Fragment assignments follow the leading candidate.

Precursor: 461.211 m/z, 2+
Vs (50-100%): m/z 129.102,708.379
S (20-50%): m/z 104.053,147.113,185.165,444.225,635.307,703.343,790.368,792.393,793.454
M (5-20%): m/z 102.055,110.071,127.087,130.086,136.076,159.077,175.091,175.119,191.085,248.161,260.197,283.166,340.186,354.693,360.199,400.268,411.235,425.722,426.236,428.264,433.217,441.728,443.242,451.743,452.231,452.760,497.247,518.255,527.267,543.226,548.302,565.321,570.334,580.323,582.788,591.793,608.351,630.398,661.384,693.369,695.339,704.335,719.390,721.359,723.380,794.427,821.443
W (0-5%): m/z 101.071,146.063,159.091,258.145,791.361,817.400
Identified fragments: 175.12 (y1), 518.26 (y4), 703.34 (y6), 790.37 (y7), 191.09 (a2), 101.07 (Q immonium), 102.06 (E immonium), 104.05 (M immonium)
Leading candidate: MSGQDVER
Probability: 90%
Alternatives: -
Chemical formula: C35H60N12O15S; Calculated mass: 920.4022 Da; Bonds covered: 4 of 7; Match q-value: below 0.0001; Taxon: Cellulophaga lytica; Stretches of unproven order: G3-Q4, D5-E7

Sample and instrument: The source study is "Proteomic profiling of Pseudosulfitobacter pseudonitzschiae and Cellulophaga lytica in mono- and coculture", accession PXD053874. The study's record names Cellulophaga lytica and Pseudosulfitobacter pseudonitzschiae. The protease here was trypsin. Spectra were acquired by HCD fragmentation; the instrument was Orbitrap Exploris 480.